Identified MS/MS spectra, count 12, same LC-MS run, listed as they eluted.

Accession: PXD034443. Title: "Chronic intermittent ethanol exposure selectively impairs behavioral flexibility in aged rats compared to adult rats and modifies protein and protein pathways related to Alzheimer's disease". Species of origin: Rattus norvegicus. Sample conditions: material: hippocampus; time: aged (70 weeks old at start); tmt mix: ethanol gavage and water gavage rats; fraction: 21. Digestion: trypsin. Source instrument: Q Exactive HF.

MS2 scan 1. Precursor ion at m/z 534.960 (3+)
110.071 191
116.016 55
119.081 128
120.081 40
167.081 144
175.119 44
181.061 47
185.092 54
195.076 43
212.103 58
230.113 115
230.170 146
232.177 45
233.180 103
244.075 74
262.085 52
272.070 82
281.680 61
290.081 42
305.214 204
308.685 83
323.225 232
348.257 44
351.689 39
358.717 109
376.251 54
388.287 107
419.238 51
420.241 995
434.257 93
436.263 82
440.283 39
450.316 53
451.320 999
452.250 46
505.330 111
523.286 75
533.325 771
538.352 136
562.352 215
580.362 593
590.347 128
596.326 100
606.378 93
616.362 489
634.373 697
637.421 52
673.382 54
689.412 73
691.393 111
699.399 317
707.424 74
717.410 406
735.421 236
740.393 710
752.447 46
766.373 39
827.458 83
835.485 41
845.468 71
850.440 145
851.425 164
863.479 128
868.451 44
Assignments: 451.320: y_1, 580.362: y_2, 740.393: y_3, 868.451: y_4, 420.241: b_1, 533.325: b_2, 634.373: b_3, 735.421: b_4, 863.479: b_5, 562.352: y_2-H2O, 281.680: y_2-H2O²⁺, 850.440: y_4-H2O, 851.425: y_4-NH3, 616.362: b_3-H2O, 717.410: b_4-H2O, 845.468: b_5-H2O, 505.330: a_2, 606.378: a_3, 707.424: a_4, 835.485: a_5, 212.103: internal TQ-H2O, 230.113: internal TQ, 262.085: internal C(cam)E-CO, 272.070: internal C(cam)E-H2O, 290.081: internal C(cam)E, 305.214: tag ion
Best hit: (tmtpro)-DLTTQC(cam)EK(tmtpro)
Confidence: 0.99
Monoisotopic mass: 1601.8580 Da | Protein's organism: Rattus norvegicus

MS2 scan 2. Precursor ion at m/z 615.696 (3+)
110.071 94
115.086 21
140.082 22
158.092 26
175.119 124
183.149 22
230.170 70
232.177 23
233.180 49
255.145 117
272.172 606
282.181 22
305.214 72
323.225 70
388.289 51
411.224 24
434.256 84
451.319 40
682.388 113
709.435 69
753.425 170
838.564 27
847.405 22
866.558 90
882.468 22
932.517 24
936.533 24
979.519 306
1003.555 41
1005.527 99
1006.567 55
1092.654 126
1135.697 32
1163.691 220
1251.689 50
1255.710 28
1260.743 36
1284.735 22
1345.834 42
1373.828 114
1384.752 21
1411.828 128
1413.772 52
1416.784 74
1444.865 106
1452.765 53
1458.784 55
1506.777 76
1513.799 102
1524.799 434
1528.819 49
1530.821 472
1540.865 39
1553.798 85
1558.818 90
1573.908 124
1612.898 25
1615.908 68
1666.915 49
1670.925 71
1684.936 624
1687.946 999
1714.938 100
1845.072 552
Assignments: 175.119: y_1, 272.172: y_2, 682.388: y_6, 753.425: y_7, 882.468: y_8, 979.519: y_9, 1411.828: y_10, 434.256: b_1, 866.558: b_2, 1092.654: b_4, 1163.691: b_5, 1260.743: b_6, 1373.828: b_7, 1444.865: b_8, 1573.908: b_9, 158.092: y_1-NH3, 255.145: y_2-NH3, 838.564: a_2, 1135.697: a_5, 1345.834: a_7, 1845.072: precursor, 282.181: internal APL, 411.224: internal EAPL, 305.214: tag ion
Best hit: (tmtpro)-EK(tmtpro)PEAPLAEPR
Confidence: 0.99
Monoisotopic mass: 1844.0653 Da | Protein's organism: Rattus norvegicus

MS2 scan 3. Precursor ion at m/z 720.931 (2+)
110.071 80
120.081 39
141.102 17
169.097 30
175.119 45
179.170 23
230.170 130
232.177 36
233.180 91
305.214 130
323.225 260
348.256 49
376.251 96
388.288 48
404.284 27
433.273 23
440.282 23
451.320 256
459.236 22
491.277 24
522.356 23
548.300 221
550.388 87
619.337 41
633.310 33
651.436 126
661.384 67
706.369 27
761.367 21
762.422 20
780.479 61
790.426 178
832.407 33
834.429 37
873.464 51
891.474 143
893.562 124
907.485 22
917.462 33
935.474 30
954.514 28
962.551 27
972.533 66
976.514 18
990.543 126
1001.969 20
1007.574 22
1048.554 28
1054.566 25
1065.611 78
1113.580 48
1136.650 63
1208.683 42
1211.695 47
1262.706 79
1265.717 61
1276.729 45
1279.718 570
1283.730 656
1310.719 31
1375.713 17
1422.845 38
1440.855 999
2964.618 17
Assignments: 451.320: y_1, 550.388: y_2, 651.436: y_3, 780.479: y_4, 893.562: y_5, 1065.611: y_7, 376.251: b_1, 433.273: b_2, 548.300: b_3, 661.384: b_4, 790.426: b_5, 891.474: b_6, 990.543: b_7, 873.464: b_6-H2O, 972.533: b_7-H2O, 348.256: a_1, 962.551: a_7, 1440.855: precursor, 305.214: tag ion
Best hit: (tmtpro)-AGDLETVK(tmtpro)
Confidence: 0.99
Monoisotopic mass: 1439.8481 Da

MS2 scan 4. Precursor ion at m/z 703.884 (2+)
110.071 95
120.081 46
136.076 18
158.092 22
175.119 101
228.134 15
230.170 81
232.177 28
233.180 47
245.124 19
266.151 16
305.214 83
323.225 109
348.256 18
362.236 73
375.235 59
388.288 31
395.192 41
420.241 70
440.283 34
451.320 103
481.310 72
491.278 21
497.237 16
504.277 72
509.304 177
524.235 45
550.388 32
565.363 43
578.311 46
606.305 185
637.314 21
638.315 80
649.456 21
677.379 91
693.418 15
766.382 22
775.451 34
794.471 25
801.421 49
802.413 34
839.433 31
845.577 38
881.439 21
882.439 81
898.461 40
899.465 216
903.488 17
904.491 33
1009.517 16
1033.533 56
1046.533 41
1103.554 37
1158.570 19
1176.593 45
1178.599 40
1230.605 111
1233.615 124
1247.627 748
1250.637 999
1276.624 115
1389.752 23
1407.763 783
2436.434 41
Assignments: 175.119: y_1, 375.235: y_3, 504.277: y_4, 898.461: y_8, 362.236: b_1, 509.304: b_2, 903.488: b_6, 158.092: y_1-NH3, 245.124: y_2-NH3, 881.439: y_8-NH3, 481.310: a_2, 120.081: immonium F, 305.214: tag ion
Best hit: (tmtpro)-GFPPAEELSR
Confidence: 0.90
Monoisotopic mass: 1405.7526 Da

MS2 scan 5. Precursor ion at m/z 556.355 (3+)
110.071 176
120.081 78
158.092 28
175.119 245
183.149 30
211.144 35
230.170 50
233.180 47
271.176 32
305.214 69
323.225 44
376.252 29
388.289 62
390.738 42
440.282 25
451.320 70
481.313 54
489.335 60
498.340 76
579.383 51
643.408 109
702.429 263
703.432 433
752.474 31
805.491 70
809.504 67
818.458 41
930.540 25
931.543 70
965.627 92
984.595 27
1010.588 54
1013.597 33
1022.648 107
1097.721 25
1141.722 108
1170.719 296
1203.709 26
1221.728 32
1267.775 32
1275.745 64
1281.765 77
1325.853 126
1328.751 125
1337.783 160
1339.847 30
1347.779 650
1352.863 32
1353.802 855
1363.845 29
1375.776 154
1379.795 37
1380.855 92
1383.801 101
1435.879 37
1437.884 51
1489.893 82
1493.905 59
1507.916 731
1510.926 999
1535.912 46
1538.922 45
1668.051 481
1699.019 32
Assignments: 175.119: y_1, 498.340: y_4, 702.429: y_6, 930.540: y_8, 965.627: b_3, 1022.648: b_4, 158.092: y_1-NH3, 271.176: y_2-NH3, 481.313: y_4-NH3, 120.081: immonium F, 305.214: tag ion
Best hit: (tmtpro)-K(tmtpro)LDGFPLLR
Confidence: 0.90
Monoisotopic mass: 1666.0427 Da

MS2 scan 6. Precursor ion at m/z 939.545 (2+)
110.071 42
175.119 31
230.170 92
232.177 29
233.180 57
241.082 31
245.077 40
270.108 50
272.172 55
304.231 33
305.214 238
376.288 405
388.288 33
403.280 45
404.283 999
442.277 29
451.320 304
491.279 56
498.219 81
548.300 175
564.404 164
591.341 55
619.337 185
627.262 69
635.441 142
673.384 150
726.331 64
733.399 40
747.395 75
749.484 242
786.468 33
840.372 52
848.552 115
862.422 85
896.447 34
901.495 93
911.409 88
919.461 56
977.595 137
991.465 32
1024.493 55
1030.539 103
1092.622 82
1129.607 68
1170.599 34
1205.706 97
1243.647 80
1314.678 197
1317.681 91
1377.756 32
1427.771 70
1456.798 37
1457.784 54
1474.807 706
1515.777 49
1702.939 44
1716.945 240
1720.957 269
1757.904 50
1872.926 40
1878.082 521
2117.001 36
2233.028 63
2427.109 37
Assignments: 451.320: y_1, 564.404: y_2, 635.441: y_3, 749.484: y_4, 848.552: y_5, 977.595: y_6, 1092.622: y_7, 1205.706: y_8, 1377.756: y_10, 1474.807: y_11, 404.283: b_1, 673.384: b_4, 786.468: b_5, 901.495: b_6, 1030.539: b_7, 1129.607: b_8, 1243.647: b_9, 1314.678: b_10, 1427.771: b_11, 1456.798: y_11-H2O, 1457.784: y_11-NH3, 376.288: a_1, 1878.082: precursor, 245.077: internal DE, 270.108: internal PGD, 498.219: internal PGDID, 627.262: internal PGDIDE, 305.214: tag ion
Best hit: (tmtpro)-VPGDIDEVNALK(tmtpro)
Confidence: 0.99
Monoisotopic mass: 1877.0755 Da | Protein's organism: Rattus norvegicus

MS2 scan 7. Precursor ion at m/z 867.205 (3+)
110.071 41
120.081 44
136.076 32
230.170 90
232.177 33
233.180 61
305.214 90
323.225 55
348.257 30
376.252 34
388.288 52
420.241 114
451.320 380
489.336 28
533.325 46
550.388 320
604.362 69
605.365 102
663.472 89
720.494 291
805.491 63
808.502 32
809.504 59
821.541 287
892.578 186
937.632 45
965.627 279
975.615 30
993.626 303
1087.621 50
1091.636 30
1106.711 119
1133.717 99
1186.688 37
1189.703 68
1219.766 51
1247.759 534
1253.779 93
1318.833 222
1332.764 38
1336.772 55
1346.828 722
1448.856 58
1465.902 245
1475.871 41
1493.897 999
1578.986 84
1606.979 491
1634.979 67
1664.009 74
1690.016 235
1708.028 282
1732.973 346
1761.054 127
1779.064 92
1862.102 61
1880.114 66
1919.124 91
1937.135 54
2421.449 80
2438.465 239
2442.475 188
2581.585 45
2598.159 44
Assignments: 451.320: y_1, 550.388: y_2, 663.472: y_3, 720.494: y_4, 821.541: y_5, 892.578: y_6, 993.626: y_7, 1106.711: y_8, 1253.779: y_9, 1634.979: y_13, 420.241: b_1, 533.325: b_2, 965.627: b_3, 1133.717: b_5, 1247.759: b_6, 1346.828: b_7, 1493.897: b_8, 1606.979: b_9, 1708.028: b_10, 1779.064: b_11, 1880.114: b_12, 1937.135: b_13, 975.615: y_7-H2O, 1690.016: b_10-H2O, 1761.054: b_11-H2O, 1862.102: b_12-H2O, 1919.124: b_13-H2O, 937.632: a_3, 1219.766: a_6, 1318.833: a_7, 1465.902: a_8, 1578.986: a_9, 120.081: immonium F, 305.214: tag ion
Best hit: (tmtpro)-DIK(tmtpro)PANVFITATGIVK(tmtpro)
Confidence: 0.99
Monoisotopic mass: 2598.5930 Da | Protein's organism: Rattus norvegicus

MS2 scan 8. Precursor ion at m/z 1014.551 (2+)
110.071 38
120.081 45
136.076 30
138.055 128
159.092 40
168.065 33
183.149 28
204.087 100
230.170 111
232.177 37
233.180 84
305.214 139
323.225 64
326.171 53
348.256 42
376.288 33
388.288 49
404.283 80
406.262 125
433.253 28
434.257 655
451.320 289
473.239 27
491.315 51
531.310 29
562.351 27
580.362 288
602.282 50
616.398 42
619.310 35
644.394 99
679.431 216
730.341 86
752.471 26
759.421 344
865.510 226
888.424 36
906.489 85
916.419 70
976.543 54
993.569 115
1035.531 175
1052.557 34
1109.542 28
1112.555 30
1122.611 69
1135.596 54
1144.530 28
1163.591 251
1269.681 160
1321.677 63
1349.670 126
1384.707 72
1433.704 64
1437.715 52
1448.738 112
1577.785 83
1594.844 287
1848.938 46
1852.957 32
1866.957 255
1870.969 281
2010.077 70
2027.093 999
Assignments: 451.320: y_1, 580.362: y_2, 679.431: y_3, 865.510: y_4, 993.569: y_5, 1122.611: y_6, 1269.681: y_7, 1384.707: y_8, 1594.844: y_10, 434.257: b_1, 531.310: b_2, 644.394: b_3, 759.421: b_4, 906.489: b_5, 1035.531: b_6, 1163.591: b_7, 1349.670: b_8, 1448.738: b_9, 1577.785: b_10, 562.351: y_2-H2O, 976.543: y_5-NH3, 406.262: a_1, 616.398: a_3, 1135.596: a_7, 1321.677: a_8, 326.171: internal PLD, 473.239: internal PLDF, 602.282: internal PLDFE, 730.341: internal PLDFEQ, 120.081: immonium F, 159.092: immonium W, 305.214: tag ion
Best hit: (tmtpro)-EPLDFEQWVEK(tmtpro)
Confidence: 0.99
Monoisotopic mass: 2027.0861 Da | Protein's organism: Rattus norvegicus

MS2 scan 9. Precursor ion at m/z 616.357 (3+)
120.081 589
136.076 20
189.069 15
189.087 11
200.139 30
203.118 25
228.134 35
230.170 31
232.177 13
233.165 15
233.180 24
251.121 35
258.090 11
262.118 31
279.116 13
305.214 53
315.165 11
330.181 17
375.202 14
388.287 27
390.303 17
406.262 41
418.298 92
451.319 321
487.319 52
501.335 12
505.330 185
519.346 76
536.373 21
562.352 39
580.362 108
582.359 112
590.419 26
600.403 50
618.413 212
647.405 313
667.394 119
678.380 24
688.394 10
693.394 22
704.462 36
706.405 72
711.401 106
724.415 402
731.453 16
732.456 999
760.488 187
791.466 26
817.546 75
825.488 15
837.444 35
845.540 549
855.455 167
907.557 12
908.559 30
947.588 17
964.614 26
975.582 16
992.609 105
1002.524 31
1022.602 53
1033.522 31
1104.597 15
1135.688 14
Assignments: 451.319: y_1, 580.362: y_2, 667.394: y_3, 724.415: y_4, 855.455: y_5, 1002.524: y_6, 418.298: b_1, 505.330: b_2, 618.413: b_3, 732.456: b_4, 845.540: b_5, 992.609: b_6, 562.352: y_2-H2O, 706.405: y_4-H2O, 837.444: y_5-H2O, 487.319: b_2-H2O, 600.403: b_3-H2O, 975.582: b_6-NH3, 390.303: a_1, 590.419: a_3, 704.462: a_4, 817.546: a_5, 964.614: a_6, 189.069: internal MG, 200.139: internal IN-CO, 228.134: internal IN, 251.121: internal FM-CO, 279.116: internal FM, 315.165: internal SIN, 375.202: internal NLF, 120.081: immonium F, 305.214: tag ion
Best hit: (tmtpro)-LSINLFMGSEK(tmtpro)
Confidence: 0.99
Monoisotopic mass: 1846.0520 Da

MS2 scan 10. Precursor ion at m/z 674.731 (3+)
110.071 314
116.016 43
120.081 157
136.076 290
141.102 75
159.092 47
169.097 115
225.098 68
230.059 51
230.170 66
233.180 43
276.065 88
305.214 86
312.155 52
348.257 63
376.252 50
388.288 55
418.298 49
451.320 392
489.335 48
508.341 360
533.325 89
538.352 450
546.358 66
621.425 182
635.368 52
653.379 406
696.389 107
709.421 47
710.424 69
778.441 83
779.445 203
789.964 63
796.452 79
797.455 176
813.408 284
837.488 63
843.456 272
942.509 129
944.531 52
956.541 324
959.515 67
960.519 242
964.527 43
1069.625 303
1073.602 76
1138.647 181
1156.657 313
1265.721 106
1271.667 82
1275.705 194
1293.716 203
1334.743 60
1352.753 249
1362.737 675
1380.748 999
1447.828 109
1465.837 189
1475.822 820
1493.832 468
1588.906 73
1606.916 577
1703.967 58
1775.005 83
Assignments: 451.320: y_1, 508.341: y_2, 621.425: y_3, 376.252: b_1, 489.335: b_2, 546.358: b_3, 709.421: b_4, 796.452: b_5, 959.515: b_6, 778.441: b_5-H2O, 348.257: a_1, 136.076: immonium Y, 305.214: tag ion
Best hit: (tmtpro)-ALGYSYLESLLGK(tmtpro)
Confidence: 0.90
Monoisotopic mass: 2021.1694 Da | Protein's organism: Rattus norvegicus

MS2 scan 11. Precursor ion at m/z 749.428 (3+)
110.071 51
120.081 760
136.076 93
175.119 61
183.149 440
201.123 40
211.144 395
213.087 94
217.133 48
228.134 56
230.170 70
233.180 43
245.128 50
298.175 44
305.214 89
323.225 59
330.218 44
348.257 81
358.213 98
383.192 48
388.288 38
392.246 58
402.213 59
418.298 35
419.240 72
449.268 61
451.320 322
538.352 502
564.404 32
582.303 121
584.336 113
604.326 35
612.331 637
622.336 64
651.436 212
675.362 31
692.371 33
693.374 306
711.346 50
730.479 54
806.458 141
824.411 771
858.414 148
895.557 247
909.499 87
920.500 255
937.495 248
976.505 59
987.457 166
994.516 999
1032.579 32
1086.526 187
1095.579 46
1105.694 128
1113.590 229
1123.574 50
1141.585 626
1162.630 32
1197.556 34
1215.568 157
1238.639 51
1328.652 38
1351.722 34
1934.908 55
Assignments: 451.320: y_1, 538.352: y_2, 651.436: y_3, 895.557: y_5, 1105.694: y_7, 392.246: b_1, 449.268: b_2, 612.331: b_3, 824.411: b_5, 937.495: b_6, 994.516: b_7, 1141.585: b_8, 1238.639: b_9, 1351.722: b_10, 730.479: y_4-H2O, 976.505: b_7-H2O, 1123.574: b_8-H2O, 584.336: a_3, 909.499: a_6, 1113.590: a_8, 183.149: internal PL-CO, 201.123: internal LS, 211.144: internal PL, 213.087: internal PD, 217.133: internal FP-CO, 245.128: internal FP, 298.175: internal PLS, 358.213: internal FPL, 383.192: internal PDIG, 120.081: immonium F, 136.076: immonium Y, 305.214: tag ion
Best hit: (tmtpro)-SGYPDIGFPLFPLSK(tmtpro)
Confidence: 0.99
Monoisotopic mass: 2245.2644 Da | Protein's organism: Rattus norvegicus
Likely interfering peptide: (tmtpro)-TESALNIEVEFEYPFR/3 at m/z 750.05, with 175.119: y_1, 419.240: y_3, 582.303: y_4, 622.336: b_3, 693.374: b_4, 711.346: y_5, 806.458: b_5, 858.414: y_6, 920.500: b_6, 987.457: y_7, 1086.526: y_8, 1162.630: b_8, 1215.568: y_9, 1328.652: y_10

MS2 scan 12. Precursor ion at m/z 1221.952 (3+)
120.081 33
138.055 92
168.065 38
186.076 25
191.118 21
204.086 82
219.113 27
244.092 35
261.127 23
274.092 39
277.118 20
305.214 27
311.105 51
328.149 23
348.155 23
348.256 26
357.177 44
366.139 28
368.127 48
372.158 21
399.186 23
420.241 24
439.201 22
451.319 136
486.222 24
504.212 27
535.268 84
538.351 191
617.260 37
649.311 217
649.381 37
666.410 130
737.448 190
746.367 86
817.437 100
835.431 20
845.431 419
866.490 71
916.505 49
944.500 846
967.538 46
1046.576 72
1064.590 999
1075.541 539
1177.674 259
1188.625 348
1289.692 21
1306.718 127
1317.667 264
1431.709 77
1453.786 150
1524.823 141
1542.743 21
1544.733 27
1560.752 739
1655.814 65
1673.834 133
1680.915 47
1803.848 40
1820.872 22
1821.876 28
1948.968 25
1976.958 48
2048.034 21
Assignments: 451.319: y_1, 538.351: y_2, 666.410: y_3, 737.448: y_4, 866.490: y_5, 967.538: y_6, 1064.590: y_7, 1177.674: y_8, 1306.718: y_9, 1453.786: y_10, 1524.823: y_11, 1680.915: y_13, 420.241: b_1, 535.268: b_2, 649.311: b_3, 746.367: b_4, 845.431: b_5, 944.500: b_6, 1075.541: b_7, 1188.625: b_8, 1317.667: b_9, 1431.709: b_10, 1560.752: b_11, 1673.834: b_12, 1820.872: b_13, 649.381: y_3-NH3, 1046.576: y_7-H2O, 1289.692: y_9-NH3, 1542.743: b_11-H2O, 1655.814: b_12-H2O, 1803.848: b_13-NH3, 1976.958: b_15-CH4SO, 817.437: a_5, 916.505: a_6, 191.118: internal AF-CO, 219.113: internal AF, 244.092: internal EN, 261.127: internal LM(ox), 277.118: internal FE, 311.105: internal M(ox)Y, 328.149: internal PTE, 348.155: internal AFE, 357.177: internal LEN, 368.127: internal M(ox)YG, 399.186: internal PTEA, 486.222: internal LENE, 504.212: internal NELM(ox), 120.081: immonium F, 305.214: tag ion, 1821.876: b_13 iso1
Best hit: (tmtpro)-DDNPVVMLENELM(ox)YGVAFELPTEAQSK(tmtpro)
Confidence: 0.99
Monoisotopic mass: 3662.8345 Da | Protein's organism: Rattus norvegicus